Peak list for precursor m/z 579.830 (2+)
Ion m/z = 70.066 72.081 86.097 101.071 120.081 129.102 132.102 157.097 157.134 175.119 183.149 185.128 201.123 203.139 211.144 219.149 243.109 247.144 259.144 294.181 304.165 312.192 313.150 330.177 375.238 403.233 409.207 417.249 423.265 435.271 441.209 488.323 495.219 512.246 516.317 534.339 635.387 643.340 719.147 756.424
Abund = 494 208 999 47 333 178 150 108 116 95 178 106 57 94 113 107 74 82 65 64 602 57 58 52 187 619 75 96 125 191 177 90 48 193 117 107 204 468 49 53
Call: GVFVIPTNQAI
ID confidence: near certain
Could also be: none found
Explained intensity: 82% | Protein match: Profilin (CNAG_00584, J9VJD3) | Taxon: Cryptococcus neoformans | Termini: one end was not made by the enzyme | Residues whose order the peaks leave open: G1-V2, P6-Q9
Peak assignments:
ion	m/z
y1	132.102
y2	203.139
y6	643.340
y7	756.424
b2	157.097
b3	304.165
b4	403.233
b5	516.317
y2-H2O	185.128
a2	129.102
a4	375.238
a5	488.323
internal IP-CO	183.149
internal IP	211.144
internal VF-CO	219.149
internal NQ	243.109
internal VF	247.144
internal IPT-H2O	294.181
internal IPT	312.192
internal PTN	313.150
internal PTNQ	441.209
internal PTNQA	512.246
immonium P	70.066
immonium V	72.081
immonium L/I	86.097
immonium Q	101.071
immonium F	120.081

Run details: The biological material was derived from Cryptococcus neoformans VNI. Experimental condition: strain: clinical isolate 2807 (VNI); material: cytoplasmic protein extract of yeast cells; medium: minimal medium. The digest was prepared with trypsin. The peptides were measured on Q Exactive HF.